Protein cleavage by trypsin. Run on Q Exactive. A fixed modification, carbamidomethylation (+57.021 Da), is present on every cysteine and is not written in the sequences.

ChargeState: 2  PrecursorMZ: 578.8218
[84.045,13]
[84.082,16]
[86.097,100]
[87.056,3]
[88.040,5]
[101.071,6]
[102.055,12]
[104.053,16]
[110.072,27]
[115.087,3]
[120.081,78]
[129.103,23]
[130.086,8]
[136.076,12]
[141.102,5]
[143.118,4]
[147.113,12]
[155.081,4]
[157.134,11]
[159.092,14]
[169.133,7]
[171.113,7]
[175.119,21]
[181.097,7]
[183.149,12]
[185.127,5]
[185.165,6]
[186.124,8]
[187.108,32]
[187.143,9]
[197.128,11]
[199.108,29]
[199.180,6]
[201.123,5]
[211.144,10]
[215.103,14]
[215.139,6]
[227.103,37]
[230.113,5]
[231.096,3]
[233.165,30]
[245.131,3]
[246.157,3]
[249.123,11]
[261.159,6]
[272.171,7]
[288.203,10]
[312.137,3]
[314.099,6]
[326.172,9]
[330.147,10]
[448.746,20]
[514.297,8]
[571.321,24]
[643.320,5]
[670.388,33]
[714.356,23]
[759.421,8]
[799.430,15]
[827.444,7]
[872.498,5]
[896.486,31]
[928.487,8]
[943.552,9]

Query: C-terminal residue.
Arginine, R.

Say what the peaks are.
175.119,y1
288.203,y2
514.297,y4
571.321,y5
670.388,y6
799.430,y7
896.486,y8
448.746,y8^2+
261.159,b2
233.165,a2
155.081,int GP
183.149,int LP-28
199.108,int PE-28
211.144,int LP
227.103,int PE
326.172,int PEV
84.045,E-18 immonium
86.097,L/I immonium
102.055,E immonium
120.081,F immonium

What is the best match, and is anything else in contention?
FLPEVGPELR
Match confidence: 99%

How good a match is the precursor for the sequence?
+0.2 ppm, based on a calculated m/z of 578.8217.

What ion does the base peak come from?
What appears at m/z 86.097 is L/I immonium, namely the immonium ion of leucine or isoleucine.

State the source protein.
histidine kinase (MXAN_0720, Q1DED5), residues 540 to 549.

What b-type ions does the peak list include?
b2.